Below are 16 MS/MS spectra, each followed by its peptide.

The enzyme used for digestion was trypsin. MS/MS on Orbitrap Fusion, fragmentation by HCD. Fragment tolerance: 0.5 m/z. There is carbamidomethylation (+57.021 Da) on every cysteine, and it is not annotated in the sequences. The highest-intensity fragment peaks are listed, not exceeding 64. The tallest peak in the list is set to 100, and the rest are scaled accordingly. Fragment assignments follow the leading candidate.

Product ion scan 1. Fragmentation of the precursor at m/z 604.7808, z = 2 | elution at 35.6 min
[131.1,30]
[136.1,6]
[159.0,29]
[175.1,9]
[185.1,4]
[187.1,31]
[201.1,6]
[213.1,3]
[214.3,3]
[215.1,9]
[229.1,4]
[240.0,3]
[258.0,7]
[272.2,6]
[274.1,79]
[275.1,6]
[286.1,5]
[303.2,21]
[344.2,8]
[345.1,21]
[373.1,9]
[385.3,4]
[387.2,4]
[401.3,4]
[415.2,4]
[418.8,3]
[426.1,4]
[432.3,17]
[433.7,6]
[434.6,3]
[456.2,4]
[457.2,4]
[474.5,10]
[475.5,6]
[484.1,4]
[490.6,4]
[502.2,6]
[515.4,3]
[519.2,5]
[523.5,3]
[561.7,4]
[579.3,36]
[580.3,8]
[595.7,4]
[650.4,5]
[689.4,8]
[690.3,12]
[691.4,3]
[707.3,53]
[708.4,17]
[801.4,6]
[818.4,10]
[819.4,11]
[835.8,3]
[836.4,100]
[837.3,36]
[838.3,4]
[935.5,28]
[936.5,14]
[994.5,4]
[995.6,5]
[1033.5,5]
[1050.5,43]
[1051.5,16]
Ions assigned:
- y1 +R, 175.1
- y2 +Q, 303.2
- y3 +E, 432.3
- y4 +F, 579.3
- y5 +Q, 707.3
- y6 +E, 836.4
- y6^2, 418.8
- y7 +V, 935.5
- y8 +D, 1050.5
- b2 +SA, 159.0
- b3 +D, 274.1
- b4 +V, 373.1
- b5 +E, 502.2
- y2-NH3, 286.1
- y3-NH3, 415.2
- y5-H2O, 689.4
- y5-NH3, 690.3
- y6-H2O, 818.4
- y6-NH3, 819.4
- y8-NH3, 1033.5
- b5-H2O, 484.1
- a2, 131.1
- a4, 345.1
- y4 M+1, 580.3
- y5-NH3 M+1, 691.4
- y5 M+1, 708.4
- y6 M+1, 837.3
- y7 M+1, 936.5
- y8 M+1, 1051.5
Top candidate: SADVEQFEQR (confidence 0.99)
Mods: none | Calculated mass: 1207.5469 Da | Bonds covered: 8 of 9

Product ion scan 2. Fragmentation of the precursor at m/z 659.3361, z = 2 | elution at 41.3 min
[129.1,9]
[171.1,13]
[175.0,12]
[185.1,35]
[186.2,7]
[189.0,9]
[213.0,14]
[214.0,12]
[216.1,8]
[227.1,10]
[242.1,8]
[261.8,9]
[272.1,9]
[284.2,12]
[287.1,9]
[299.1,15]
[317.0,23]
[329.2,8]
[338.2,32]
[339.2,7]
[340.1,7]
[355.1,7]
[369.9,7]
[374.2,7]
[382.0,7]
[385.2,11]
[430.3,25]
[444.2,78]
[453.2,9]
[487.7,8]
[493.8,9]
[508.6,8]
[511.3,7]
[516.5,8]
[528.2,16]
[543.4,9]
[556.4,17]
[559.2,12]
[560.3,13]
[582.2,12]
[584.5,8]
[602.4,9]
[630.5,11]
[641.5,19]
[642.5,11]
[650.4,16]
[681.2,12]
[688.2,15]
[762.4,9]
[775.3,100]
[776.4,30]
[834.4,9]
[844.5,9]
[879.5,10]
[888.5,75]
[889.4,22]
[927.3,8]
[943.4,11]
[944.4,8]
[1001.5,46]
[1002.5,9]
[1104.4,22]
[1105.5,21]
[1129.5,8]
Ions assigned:
- y1 +R, 175.0
- y4 +PAT, 444.2
- y5 +D, 559.2
- y6 +E, 688.2
- y7 +S, 775.3
- y8 +L, 888.5
- y9 +L, 1001.5
- y10 +Q, 1129.5
- b2 +TS, 189.0
- b3 +Q, 317.0
- b4 +L, 430.3
- b5 +L, 543.4
- y3-H2O, 329.2
- b2-H2O, 171.1
- b3-H2O, 299.1
- a6, 602.4
- prec-H2O^2, 650.4
- y7 M+1, 776.4
- y8 M+1, 889.4
- y9 M+1, 1002.5
Top candidate: TSQLLSEDPATR (confidence 0.99)
Mods: none | Calculated mass: 1316.6572 Da | Bonds covered: 8 of 11

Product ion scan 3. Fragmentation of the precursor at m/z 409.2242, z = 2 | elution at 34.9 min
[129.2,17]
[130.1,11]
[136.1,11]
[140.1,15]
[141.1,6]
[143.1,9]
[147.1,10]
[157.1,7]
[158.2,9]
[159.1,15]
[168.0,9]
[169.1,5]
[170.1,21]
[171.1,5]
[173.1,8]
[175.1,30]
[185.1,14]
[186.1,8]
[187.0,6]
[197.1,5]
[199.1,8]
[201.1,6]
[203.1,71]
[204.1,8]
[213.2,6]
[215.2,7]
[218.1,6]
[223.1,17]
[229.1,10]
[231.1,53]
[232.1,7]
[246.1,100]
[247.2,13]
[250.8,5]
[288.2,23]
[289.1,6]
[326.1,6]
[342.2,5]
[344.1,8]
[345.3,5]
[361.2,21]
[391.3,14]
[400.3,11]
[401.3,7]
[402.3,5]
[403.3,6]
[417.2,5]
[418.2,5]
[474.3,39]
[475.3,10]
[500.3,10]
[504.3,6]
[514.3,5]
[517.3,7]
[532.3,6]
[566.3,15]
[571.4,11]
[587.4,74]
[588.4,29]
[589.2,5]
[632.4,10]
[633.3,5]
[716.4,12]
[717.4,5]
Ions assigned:
- y1 +R, 175.1
- y2 +A, 246.1
- y3 +D, 361.2
- y4 +L, 474.3
- y5 +I, 587.4
- y6 +E, 716.4
- b2 +TE, 231.1
- b3 +I, 344.1
- y1-H2O, 157.1
- y2-NH3, 229.1
- b2-H2O, 213.2
- b3-H2O, 326.1
- a2, 203.1
- prec-H2O^2, 400.3
- y4 M+1, 475.3
- y5 M+1, 588.4
- y6 M+1, 717.4
Top candidate: TEILDAR (confidence 0.99)
Mods: none | Calculated mass: 816.4341 Da | Bonds covered: 6 of 6

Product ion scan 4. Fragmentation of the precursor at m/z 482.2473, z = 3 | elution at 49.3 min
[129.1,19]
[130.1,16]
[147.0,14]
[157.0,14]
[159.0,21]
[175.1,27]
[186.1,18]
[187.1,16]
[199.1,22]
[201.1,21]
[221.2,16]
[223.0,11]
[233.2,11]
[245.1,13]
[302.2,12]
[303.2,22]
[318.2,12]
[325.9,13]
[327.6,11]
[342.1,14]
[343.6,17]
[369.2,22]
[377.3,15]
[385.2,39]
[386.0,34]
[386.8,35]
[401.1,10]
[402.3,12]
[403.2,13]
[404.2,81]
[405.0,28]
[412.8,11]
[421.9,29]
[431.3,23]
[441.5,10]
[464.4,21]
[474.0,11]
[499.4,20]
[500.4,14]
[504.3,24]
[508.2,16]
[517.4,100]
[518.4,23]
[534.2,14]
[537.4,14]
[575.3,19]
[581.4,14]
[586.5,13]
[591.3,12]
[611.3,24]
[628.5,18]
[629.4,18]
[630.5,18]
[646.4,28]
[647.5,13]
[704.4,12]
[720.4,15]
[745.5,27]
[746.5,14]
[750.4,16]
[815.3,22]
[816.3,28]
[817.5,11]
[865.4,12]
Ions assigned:
- y1 +R, 175.1
- y2 +Q, 303.2
- y3 +T, 404.2
- y4 +L, 517.4
- y6 +DL, 745.5
- b3 +VSD, 302.2
- b4 +E, 431.3
- b8, 815.3
- b6-H2O, 611.3
- y3 M+1, 405.0
- y4 M+1, 518.4
- y6 M+1, 746.5
Top candidate: VSDEPTADLLTQR (confidence 0.99)
Mods: none | Calculated mass: 1443.7205 Da | Bonds covered: 8 of 12

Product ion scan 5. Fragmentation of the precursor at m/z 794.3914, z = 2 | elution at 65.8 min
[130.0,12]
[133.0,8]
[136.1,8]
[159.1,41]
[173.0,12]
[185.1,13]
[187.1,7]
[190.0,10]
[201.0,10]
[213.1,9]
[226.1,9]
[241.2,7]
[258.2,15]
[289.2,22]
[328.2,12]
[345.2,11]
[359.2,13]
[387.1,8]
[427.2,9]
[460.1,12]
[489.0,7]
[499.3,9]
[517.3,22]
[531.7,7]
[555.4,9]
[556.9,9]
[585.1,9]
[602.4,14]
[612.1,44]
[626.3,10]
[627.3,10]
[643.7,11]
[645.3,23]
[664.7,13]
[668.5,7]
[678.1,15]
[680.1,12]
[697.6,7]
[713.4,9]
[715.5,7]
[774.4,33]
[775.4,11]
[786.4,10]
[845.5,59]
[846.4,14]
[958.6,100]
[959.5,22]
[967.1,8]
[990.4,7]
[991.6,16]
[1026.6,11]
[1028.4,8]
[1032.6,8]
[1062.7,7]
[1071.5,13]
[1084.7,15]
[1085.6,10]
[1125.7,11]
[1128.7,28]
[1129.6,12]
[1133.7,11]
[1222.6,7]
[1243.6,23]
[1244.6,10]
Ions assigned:
- y2 +NR, 289.2
- y4 +LD, 517.3
- y5 +Q, 645.3
- y6 +E, 774.4
- y7 +A, 845.5
- y8 +L, 958.6
- y10 +GI, 1128.7
- y11 +D, 1243.6
- b3 +TGW, 345.2
- b4 +D, 460.1
- b10, 1071.5
- y4-H2O or b5-H2O, 499.3
- y6 M+1, 775.4
- y7 M+1, 846.4
- y8 M+1, 959.5
- y10 M+1, 1129.6
- y11 M+1, 1244.6
Top candidate: TGWDGILAEQLDNR (confidence 0.99)
Mods: none | Calculated mass: 1586.7689 Da | Bonds covered: 8 of 13

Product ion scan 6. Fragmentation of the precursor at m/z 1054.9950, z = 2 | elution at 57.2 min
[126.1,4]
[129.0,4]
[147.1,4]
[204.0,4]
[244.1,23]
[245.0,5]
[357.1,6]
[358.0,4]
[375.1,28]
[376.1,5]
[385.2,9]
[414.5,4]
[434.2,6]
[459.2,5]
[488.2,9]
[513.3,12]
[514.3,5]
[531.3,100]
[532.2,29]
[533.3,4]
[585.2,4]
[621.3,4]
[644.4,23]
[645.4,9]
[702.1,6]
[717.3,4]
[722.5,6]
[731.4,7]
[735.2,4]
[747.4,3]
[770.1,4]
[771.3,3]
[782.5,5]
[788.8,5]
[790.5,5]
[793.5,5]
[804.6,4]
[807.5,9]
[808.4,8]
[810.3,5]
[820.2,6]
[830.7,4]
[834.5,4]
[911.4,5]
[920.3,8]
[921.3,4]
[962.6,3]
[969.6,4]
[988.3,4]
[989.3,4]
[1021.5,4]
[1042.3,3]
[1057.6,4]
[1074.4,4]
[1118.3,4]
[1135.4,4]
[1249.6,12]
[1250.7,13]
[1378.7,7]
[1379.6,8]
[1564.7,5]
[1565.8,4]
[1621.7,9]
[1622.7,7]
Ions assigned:
- y1 +K, 147.1
- y4 +TGE, 434.2
- y5 +P, 531.3
- y6 +I, 644.4
- y7 +Y, 807.5
- y9 +TL, 1021.5
- y10 +N, 1135.4
- y12 +GG, 1249.6
- y13 +E, 1378.7
- y15 +GE, 1564.7
- y16 +G, 1621.7
- b2 +NE, 244.1
- b3 +M, 375.1
- b4 +L, 488.2
- b7 +GGE, 731.4
- y1-H2O, 129.0
- y5-H2O, 513.3
- b3-H2O, 357.1
- b6-NH3, 585.2
- b3 M+1, 376.1
- y5 M+1, 532.2
- y6 M+1, 645.4
- y13 M+1, 1379.6
- y15 M+1, 1565.8
- y16 M+1, 1622.7
Top candidate: NEMLGGEEGGNTLYIPTGEK (confidence 0.99)
Mods: none | Calculated mass: 2107.9732 Da | Bonds covered: 13 of 19

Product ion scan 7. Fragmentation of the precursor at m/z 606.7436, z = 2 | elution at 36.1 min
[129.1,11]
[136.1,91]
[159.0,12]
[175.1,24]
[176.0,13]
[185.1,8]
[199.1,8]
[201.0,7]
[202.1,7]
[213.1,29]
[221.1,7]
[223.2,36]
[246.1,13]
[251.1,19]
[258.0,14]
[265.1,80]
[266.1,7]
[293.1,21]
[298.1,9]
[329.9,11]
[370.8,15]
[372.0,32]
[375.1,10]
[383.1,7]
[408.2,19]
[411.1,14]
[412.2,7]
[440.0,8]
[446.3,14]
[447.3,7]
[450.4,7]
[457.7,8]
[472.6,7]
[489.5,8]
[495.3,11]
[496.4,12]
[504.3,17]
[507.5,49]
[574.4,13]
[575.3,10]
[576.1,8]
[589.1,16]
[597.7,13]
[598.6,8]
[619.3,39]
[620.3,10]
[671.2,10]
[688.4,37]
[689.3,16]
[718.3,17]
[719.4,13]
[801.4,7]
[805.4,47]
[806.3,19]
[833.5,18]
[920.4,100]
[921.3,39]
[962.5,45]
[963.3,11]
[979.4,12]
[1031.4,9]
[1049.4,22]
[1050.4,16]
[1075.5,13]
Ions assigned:
- y1 +R, 175.1
- y2 +A, 246.1
- y3 +E, 375.1
- y4 +E, 504.3
- y5 +D, 619.3
- y6 +W, 805.4
- y7 +D, 920.4
- y8 +E, 1049.4
- b2 +YE, 293.1
- b3 +D, 408.2
- y8-H2O, 1031.4
- a2, 265.1
- prec-H2O^2, 597.7
- Imm-W, 159.0
- y5 M+1, 620.3
- y6 M+1, 806.3
- y7 M+1, 921.3
- y8 M+1, 1050.4
Top candidate: YEDWDEEAR (confidence 0.99)
Mods: none | Calculated mass: 1211.4731 Da | Bonds covered: 8 of 8

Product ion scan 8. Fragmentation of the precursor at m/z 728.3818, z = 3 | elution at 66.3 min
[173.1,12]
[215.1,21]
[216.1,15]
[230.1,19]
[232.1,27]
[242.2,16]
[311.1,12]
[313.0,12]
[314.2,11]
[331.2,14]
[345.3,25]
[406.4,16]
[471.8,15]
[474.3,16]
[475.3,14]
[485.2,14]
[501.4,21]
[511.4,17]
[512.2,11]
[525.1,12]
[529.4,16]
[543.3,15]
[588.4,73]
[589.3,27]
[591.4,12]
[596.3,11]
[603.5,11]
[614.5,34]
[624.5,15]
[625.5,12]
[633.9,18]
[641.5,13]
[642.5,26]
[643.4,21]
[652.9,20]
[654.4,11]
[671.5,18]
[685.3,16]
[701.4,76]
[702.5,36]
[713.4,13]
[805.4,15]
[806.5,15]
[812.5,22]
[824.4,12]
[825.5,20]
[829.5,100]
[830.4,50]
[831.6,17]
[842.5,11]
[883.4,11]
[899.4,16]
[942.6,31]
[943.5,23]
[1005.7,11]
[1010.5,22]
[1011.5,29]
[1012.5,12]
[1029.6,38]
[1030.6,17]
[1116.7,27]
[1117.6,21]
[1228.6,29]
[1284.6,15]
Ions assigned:
- y2 +GR, 232.1
- y3 +I, 345.3
- y3^2, 173.1
- y4 +E, 474.3
- y5 +N, 588.4
- y6 +L, 701.4
- y7 +Q, 829.5
- y8 +L, 942.6
- y8^2, 471.8
- y9 +S, 1029.6
- y10 +S, 1116.7
- y12 +PA, 1284.6
- y13^2 +G, 671.5
- b2 +VD, 215.1
- b5 +VNT, 529.4
- b7 +LA, 713.4
- b8 +E, 842.5
- b9 +G, 899.4
- b5-H2O, 511.4
- b8-H2O, 824.4
- y5 M+1, 589.3
- y6 M+1, 702.5
- y7 M+1, 830.4
- y8 M+1, 943.5
- y9 M+1, 1030.6
- y10 M+1, 1117.6
Top candidate: VDVNTLAEGPASSLQLNEIGR (confidence 0.99)
Mods: none | Calculated mass: 2182.1230 Da | Bonds covered: 14 of 20

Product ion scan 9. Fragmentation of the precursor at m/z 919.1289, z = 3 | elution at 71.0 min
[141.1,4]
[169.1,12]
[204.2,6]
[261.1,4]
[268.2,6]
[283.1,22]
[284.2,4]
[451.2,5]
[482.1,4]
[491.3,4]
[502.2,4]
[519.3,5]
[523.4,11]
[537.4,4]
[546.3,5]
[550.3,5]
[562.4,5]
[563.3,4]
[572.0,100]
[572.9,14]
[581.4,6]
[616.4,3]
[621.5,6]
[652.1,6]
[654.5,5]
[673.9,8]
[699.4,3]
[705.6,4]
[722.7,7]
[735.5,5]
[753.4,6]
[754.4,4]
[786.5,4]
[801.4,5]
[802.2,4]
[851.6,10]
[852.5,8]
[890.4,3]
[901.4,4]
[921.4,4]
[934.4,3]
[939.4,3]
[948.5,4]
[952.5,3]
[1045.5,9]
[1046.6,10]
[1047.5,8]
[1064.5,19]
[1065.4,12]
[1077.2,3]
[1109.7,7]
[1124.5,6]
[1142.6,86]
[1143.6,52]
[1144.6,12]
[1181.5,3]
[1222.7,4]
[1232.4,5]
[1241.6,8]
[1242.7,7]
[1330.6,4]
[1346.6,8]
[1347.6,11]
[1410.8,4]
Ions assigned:
- y2 +GK, 204.2
- y4 +TW, 491.3
- y5 +A, 562.4
- y9, 948.5
- y10 +P, 1045.5
- y10^2, 523.4
- y11 +P, 1142.6
- y11^2, 572.0
- y12 +V, 1241.6
- y14^2 +PA, 705.6
- b2 +IF, 261.1
- b5 +ADV, 546.3
- b9, 1064.5
- b12 +PAN, 1346.6
- y15-H2O^2, 753.4
- b9-H2O, 1046.6
- b9 M+1, 1065.4
- y11 M+1, 1143.6
- y12 M+1, 1242.7
Top candidate: IFADVNQEFPANPAVPPSAEVATWGK (confidence 0.90)
Mods: none | Calculated mass: 2754.3653 Da | Bonds covered: 11 of 25

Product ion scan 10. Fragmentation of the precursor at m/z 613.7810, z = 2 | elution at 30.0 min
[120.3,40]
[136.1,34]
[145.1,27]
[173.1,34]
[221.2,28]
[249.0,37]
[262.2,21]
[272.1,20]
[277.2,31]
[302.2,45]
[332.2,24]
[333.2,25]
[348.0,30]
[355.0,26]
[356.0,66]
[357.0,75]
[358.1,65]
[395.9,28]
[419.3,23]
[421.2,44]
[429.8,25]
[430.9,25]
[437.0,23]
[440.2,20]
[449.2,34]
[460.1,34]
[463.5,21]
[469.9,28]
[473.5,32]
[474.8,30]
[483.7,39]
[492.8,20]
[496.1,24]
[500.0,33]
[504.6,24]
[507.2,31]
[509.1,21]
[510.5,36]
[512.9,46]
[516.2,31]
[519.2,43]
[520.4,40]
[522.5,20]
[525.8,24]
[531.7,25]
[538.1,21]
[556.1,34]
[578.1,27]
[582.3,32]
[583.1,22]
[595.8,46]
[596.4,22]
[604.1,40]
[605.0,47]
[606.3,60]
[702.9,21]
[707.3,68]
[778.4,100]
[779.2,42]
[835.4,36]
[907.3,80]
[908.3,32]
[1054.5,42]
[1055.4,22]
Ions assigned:
- y2 +DK, 262.2
- y3 +A, 333.2
- y5 +AD, 519.2
- y6 +S, 606.3
- y7 +T, 707.3
- y8 +A, 778.4
- y9 +E, 907.3
- y10 +F, 1054.5
- b2 +AT, 173.1
- b4 +FE, 449.2
- b3-H2O, 302.2
- a2, 145.1
- a4, 421.2
- prec-H2O^2, 605.0
- Imm-F, 120.3
- y8 M+1, 779.2
- y9 M+1, 908.3
- y10 M+1, 1055.4
Top candidate: ATFEATSADADK (confidence 0.99)
Mods: none | Calculated mass: 1225.5463 Da | Bonds covered: 8 of 11

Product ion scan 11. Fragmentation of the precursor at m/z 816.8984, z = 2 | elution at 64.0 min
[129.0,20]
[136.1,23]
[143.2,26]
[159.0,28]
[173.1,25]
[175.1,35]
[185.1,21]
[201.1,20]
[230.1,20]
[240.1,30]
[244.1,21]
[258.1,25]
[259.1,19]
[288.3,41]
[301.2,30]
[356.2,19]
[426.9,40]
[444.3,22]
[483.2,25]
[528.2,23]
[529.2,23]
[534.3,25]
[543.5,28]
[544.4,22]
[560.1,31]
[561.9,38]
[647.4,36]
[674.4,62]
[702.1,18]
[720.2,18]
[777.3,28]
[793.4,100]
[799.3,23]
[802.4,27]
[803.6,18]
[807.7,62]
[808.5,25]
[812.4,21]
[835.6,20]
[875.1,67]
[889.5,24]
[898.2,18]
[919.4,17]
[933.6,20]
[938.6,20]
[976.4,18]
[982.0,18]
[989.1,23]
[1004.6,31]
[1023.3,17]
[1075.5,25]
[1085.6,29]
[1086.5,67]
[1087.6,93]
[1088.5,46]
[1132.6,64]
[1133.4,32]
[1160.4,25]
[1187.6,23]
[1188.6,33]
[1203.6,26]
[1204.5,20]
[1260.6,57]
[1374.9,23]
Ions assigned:
- y1 +R, 175.1
- y2 +I, 288.3
- y4 +MD, 534.3
- y5 +L, 647.4
- y7 +EI, 889.5
- y8 +D, 1004.6
- y9 +A, 1075.5
- y10 +G, 1132.6
- y11 +A, 1203.6
- y12 +G, 1260.6
- b2 +TA, 173.1
- b3 +A, 244.1
- b6-H2O, 483.2
- prec-H2O^2, 807.7
- y10 M+1, 1133.4
- y11 M+1, 1204.5
Top candidate: TAAEGAGADEILMDIR (confidence 0.99)
Mods: none | Calculated mass: 1631.7825 Da | Bonds covered: 12 of 15

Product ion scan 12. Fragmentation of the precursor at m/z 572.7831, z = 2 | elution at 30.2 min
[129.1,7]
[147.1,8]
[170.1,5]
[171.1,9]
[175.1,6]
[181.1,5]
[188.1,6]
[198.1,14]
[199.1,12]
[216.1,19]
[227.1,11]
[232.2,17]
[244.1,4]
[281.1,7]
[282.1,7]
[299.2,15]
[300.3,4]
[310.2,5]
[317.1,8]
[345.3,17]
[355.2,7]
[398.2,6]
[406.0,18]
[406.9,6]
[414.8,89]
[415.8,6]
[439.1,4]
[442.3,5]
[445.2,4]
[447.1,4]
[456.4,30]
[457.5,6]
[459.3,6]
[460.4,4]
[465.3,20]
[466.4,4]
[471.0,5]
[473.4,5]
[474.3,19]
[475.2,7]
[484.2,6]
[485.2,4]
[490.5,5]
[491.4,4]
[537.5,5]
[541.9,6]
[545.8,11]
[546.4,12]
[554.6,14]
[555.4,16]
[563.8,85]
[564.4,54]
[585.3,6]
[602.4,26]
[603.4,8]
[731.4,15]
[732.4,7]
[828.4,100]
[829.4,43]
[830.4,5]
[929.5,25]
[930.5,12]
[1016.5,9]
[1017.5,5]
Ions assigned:
- y1 +R, 175.1
- y2 +G, 232.2
- y3 +L, 345.3
- y4 +E, 474.3
- y5 +Q, 602.4
- y6 +E, 731.4
- y7 +P, 828.4
- y7^2, 414.8
- y8 +T, 929.5
- y8^2, 465.3
- y9 +S, 1016.5
- b2 +QS, 216.1
- b3 +T, 317.1
- y5-NH3, 585.3
- b2-H2O, 198.1
- b3-H2O, 299.2
- a2, 188.1
- prec-H2O^2, 563.8
- y4 M+1, 475.2
- y5 M+1, 603.4
- y6 M+1, 732.4
- y7 M+1, 829.4
- y8 M+1, 930.5
- y9 M+1, 1017.5
Top candidate: QSTPEQELGR (confidence 0.99)
Mods: none | Calculated mass: 1143.5520 Da | Bonds covered: 9 of 9

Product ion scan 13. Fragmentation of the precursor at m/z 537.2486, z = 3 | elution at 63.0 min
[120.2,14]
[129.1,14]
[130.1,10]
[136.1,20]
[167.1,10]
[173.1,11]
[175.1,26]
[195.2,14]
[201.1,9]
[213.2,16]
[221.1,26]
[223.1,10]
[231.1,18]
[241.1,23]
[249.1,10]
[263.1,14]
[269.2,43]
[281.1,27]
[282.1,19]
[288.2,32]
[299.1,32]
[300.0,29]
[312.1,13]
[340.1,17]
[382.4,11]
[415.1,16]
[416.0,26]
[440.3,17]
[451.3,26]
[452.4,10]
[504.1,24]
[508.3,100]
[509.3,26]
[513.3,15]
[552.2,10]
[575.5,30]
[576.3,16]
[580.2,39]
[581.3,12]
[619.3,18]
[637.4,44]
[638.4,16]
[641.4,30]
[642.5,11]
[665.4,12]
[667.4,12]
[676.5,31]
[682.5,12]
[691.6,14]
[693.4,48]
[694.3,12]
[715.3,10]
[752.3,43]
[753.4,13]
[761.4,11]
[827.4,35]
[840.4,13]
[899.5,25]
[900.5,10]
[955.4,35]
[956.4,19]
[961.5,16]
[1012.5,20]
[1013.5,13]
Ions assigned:
- y1 +R, 175.1
- y2 +I, 288.2
- y3 +Y, 451.3
- y4 +G, 508.3
- y5 +E, 637.4
- y6 +D, 752.3
- y7 +F, 899.5
- y8 +L, 1012.5
- y9^2 +H, 575.5
- y11^2 +AM, 676.5
- y5-H2O, 619.3
- b2-H2O, 241.1
- b3-H2O, 312.1
- b6-H2O, 693.4
- b7-H2O, 840.4
- b8-H2O, 955.4
- a2, 231.1
- b10^2 or b5-H2O, 580.2
- Imm-F, 120.2
- Imm-Y, 136.1
- y3 M+1, 452.4
- y4 M+1, 509.3
- y5 M+1, 638.4
- b6-H2O M+1, 694.3
- y6 M+1, 753.4
- y7 M+1, 900.5
- b8-H2O M+1, 956.4
- y8 M+1, 1013.5
Top candidate: EEAMHLFDEGYIR (confidence 0.99)
Mods: none | Calculated mass: 1608.7242 Da | Bonds covered: 10 of 12

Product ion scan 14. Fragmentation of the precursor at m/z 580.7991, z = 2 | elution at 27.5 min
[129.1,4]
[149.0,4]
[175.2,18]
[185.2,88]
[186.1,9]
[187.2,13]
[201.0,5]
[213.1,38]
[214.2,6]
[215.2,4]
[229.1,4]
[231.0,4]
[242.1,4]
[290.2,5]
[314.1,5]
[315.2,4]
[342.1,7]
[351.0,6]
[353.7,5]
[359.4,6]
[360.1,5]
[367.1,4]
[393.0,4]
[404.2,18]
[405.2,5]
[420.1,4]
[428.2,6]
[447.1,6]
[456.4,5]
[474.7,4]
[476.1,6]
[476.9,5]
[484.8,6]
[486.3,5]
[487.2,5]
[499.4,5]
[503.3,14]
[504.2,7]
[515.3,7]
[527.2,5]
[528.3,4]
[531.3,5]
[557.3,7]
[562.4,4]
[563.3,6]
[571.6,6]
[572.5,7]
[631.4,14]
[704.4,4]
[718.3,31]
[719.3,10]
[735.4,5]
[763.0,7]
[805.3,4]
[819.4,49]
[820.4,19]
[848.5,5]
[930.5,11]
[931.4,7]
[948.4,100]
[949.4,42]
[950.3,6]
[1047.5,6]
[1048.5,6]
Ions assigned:
- y1 +R, 175.2
- y2 +D, 290.2
- y3 +N, 404.2
- y4 +V, 503.3
- y5 +Q, 631.4
- y6 +S, 718.3
- y7 +T, 819.4
- y8 +E, 948.4
- y9 +V, 1047.5
- b2 +LV, 213.1
- b3 +E, 342.1
- y4-NH3, 486.3
- y8-H2O, 930.5
- a2, 185.2
- a3, 314.1
- y3 M+1, 405.2
- y6 M+1, 719.3
- y7 M+1, 820.4
- y8 M+1, 949.4
Top candidate: LVETSQVNDR (confidence 0.99)
Mods: none | Calculated mass: 1159.5833 Da | Bonds covered: 9 of 9

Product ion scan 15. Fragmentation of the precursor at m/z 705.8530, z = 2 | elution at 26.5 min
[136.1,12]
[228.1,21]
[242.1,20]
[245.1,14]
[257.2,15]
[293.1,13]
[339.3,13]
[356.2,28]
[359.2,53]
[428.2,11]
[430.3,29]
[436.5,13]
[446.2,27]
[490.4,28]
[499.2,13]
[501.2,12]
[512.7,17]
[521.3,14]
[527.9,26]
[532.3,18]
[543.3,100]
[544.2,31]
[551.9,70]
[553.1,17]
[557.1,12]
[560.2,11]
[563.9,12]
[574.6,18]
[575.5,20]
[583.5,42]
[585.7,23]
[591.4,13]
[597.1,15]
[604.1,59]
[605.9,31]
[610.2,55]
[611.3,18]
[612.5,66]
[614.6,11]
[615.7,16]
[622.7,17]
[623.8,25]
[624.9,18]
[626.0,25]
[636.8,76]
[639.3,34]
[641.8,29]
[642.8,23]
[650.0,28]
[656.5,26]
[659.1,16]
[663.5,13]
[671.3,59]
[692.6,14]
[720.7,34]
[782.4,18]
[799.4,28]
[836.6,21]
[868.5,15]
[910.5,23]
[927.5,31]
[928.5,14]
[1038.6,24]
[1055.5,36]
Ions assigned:
- y3 +PDK, 359.2
- y4 +S, 446.2
- y5 +P, 543.3
- y7 +GA, 671.3
- y8 +Q, 799.4
- y9 +Q, 927.5
- y10 +Q, 1055.5
- b3 +GGL, 228.1
- b4 +Q, 356.2
- b6 +QQ, 612.5
- b9 +QGA, 868.5
- y2-NH3, 245.1
- y4-H2O, 428.2
- y8-NH3, 782.4
- b4-NH3, 339.3
- y5 M+1, 544.2
- y9 M+1, 928.5
Top candidate: GGLQQQQGAPSPDK (confidence 0.99)
Mods: none | Calculated mass: 1409.6899 Da | Bonds covered: 8 of 13

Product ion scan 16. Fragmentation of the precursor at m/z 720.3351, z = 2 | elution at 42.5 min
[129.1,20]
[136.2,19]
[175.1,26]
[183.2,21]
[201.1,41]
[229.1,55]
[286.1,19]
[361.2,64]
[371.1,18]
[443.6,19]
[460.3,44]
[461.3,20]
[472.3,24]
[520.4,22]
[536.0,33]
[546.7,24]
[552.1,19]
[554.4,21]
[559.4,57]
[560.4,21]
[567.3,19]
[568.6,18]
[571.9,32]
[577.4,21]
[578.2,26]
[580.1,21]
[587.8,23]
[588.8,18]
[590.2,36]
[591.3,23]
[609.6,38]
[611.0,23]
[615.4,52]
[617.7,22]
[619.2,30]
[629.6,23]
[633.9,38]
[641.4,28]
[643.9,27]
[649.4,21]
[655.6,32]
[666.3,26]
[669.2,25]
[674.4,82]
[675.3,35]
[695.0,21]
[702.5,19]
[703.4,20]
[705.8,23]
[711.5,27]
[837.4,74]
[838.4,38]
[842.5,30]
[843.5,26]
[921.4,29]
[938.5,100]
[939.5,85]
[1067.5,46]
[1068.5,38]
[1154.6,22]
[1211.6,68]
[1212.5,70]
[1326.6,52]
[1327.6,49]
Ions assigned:
- y1 +R, 175.1
- y3 +GE, 361.2
- y4 +V, 460.3
- y5 +V, 559.4
- y6 +D, 674.4
- y7 +Y, 837.4
- y8 +T, 938.5
- y9 +E, 1067.5
- y10 +S, 1154.6
- y10^2, 578.2
- y11 +G, 1211.6
- y12 +D, 1326.6
- b2 +ID, 229.1
- b3 +G, 286.1
- y8-NH3, 921.4
- a2, 201.1
- prec-H2O^2, 711.5
- Imm-Y, 136.2
- y5 M+1, 560.4
- y6 M+1, 675.3
- y7 M+1, 838.4
- y9 M+1, 1068.5
- y12 M+1, 1327.6
Top candidate: IDGSETYDVVGER (confidence 0.99)
Mods: none | Calculated mass: 1438.6576 Da | Bonds covered: 11 of 12